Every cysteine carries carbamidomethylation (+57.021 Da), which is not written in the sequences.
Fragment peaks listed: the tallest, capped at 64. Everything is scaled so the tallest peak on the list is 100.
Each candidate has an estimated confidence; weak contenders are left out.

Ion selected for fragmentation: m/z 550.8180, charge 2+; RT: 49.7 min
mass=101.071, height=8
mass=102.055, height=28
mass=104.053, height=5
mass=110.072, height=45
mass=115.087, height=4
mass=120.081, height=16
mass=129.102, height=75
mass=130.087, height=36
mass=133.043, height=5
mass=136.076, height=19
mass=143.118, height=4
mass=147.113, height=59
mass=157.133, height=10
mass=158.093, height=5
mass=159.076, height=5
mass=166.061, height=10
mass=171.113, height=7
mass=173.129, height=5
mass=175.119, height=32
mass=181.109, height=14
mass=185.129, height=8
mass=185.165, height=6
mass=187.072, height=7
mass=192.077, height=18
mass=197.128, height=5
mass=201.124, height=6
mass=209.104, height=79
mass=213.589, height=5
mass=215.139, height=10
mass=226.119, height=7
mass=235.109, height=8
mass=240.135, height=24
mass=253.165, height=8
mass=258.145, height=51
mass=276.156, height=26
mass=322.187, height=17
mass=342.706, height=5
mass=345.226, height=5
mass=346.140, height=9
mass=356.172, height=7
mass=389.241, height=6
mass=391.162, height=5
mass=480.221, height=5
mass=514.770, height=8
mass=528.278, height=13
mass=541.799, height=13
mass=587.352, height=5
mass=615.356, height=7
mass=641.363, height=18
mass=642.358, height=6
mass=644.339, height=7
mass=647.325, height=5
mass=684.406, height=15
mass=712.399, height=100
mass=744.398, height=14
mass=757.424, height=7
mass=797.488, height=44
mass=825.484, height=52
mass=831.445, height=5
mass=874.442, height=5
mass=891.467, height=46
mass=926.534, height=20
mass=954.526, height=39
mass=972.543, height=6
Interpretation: LREELAIEK
Confidence: 99%
PTMs: none | Elemental formula: C48H85N13O16 | Theoretical neutral mass: 1099.6237 Da | Matched intensity: 51% | Cleavages seen: 6 of 8 | Protein: Proline iminopeptidase (DPMN_057837, A0A9D4HFD0) | Residues: 125-133 | Order not shown by the fragments: L1-R2
Interpreted peaks: E immonium (102.055), y(1)-H2O (129.102), y(1)-NH3 (130.087), y(1) (147.113), b(2)-NH3 (253.165), y(2)-H2O (258.145), y(2) (276.156), y(3) (389.241), b(4) (528.278), b(5) (641.363), a(6) (684.406), b(6) (712.399), a(7) (797.488), b(7) (825.484), y(7) (831.445), a(8) (926.534), b(8) (954.526)

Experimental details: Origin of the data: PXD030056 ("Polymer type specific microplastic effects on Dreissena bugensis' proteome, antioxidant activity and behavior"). The sample comes from Dreissena rostriformis bugensis. Sample details: material: digestive gland. Peptides were produced with trypsin as the protease. Instrument used: Q Exactive HF-X.